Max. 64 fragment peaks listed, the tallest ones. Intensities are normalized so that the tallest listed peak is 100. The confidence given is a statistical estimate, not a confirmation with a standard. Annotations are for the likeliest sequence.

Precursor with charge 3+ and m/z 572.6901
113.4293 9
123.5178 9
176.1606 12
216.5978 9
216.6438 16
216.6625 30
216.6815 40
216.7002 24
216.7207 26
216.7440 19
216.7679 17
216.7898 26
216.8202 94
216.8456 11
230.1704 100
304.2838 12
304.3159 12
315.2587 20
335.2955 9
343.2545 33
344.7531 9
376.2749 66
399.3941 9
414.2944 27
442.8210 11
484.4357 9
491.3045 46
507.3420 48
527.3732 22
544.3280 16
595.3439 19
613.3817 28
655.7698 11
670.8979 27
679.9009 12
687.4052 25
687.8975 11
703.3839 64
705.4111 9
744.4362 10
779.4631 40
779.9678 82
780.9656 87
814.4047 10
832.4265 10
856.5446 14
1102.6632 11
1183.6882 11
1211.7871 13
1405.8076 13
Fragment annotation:
ion	m/z
y1 +K[TMT6plex]	376.2749
y2 +D	491.3045
y4 +PD	703.3839
y5 +E	832.4265
y6 2+ +K[TMT6plex]	595.3439
y8 2+ +AI	687.4052
b1 +[TMT6plex]-L	343.2545
b2 +A	414.2944
b3 +I	527.3732
b4 2+ +K[TMT6plex]	442.8210
b5 2+ +E	507.3420
b7 2+ +PD	613.3817
b8 2+ +D	670.8979
a1	315.2587
cleaved tag	230.1704
Putative peptide: [TMT6plex]-LAIK[TMT6plex]EPDDK[TMT6plex]
Chance of being right: 99%
PTMs: a TMT 6/10/11-plex tag on the N-terminus, a TMT 6/10/11-plex tag on K4 and a TMT 6/10/11-plex tag on K9; Chemical formula: C69[13C]12H137N14[15N]3O22; Calculated monoisotopic mass: 1715.0438 Da; Precursor error: +2.7 ppm; Intensity explained: 42%; Bond coverage: 7 of 8; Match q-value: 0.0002; Neutral mass: 1715.048 Da; Order taken from the database: P6-D7

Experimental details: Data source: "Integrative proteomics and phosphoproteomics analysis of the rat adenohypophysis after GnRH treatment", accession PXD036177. Species sampled: Rattus norvegicus. Recorded for this sample: material: adenohypophysis; multiplexed conditions: negative control and GnRH (gonadorelin) treated. The sample was digested using trypsin. The spectra come from Q Exactive HF, and fragmentation was by HCD.